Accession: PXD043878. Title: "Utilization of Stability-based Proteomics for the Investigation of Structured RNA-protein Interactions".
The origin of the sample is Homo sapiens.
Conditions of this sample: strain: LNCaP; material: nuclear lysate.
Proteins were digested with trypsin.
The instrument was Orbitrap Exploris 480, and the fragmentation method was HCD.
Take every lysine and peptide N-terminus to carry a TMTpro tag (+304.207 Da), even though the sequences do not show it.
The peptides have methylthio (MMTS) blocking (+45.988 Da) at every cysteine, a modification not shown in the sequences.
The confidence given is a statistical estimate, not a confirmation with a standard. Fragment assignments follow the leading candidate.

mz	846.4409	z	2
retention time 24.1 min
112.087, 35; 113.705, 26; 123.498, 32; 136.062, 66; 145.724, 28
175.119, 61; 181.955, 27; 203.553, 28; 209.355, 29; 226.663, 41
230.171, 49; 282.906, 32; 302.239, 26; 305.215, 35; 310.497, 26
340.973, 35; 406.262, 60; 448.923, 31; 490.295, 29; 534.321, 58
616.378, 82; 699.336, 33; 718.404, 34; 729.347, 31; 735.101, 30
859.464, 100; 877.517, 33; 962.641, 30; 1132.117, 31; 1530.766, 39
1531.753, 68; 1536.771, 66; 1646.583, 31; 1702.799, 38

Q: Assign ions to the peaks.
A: {"immonium R-NH3": 112.087, "y1": 175.119, "intact tag": 305.215, "b1": 406.262, "b2": 534.321, "y5": 616.378, "b4": 718.404, "y7": 859.464}

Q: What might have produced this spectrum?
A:
* TQPSDQDTLVQR	confident